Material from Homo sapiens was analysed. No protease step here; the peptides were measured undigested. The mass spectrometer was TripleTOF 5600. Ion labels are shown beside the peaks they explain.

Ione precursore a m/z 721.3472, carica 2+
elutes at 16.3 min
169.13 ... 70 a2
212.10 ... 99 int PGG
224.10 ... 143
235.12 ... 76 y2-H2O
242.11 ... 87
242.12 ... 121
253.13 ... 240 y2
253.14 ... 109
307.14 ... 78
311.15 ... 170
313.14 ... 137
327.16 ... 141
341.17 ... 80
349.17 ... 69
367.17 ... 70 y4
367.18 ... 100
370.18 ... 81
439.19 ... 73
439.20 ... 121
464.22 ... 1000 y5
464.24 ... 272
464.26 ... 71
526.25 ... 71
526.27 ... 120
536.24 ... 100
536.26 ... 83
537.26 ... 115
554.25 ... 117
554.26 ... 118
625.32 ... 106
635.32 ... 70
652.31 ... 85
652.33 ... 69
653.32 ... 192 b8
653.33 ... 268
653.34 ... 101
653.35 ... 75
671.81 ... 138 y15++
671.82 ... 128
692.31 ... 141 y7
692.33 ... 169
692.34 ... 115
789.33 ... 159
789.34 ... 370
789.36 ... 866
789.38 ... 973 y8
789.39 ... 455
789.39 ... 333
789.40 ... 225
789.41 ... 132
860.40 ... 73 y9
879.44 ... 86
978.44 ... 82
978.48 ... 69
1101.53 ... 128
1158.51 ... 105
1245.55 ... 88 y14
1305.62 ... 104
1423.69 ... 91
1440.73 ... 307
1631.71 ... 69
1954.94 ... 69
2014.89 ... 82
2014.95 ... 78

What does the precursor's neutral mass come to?
1440.680 Da, where the mass equals 2 times (m/z − 1.00728).

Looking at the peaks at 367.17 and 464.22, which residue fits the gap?
Peak-to-peak difference 97.05; matches proline (P), residue mass 97.05.

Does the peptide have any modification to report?
No, none.

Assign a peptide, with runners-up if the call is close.
VPSGPSGAPPMPGGPH
How sure: very strong, 99%

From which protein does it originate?
MAPK-interacting and spindle-stabilizing protein-like (MAPK1IP1L, Q8NDC0), residues 227 to 242.

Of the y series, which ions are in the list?
y2, y4, y5, y7, y8, y9, y14 and y15.

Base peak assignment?
m/z: 464.22 | Ion: y5 | Description: the last 5 residues (PGGPH), charge 1+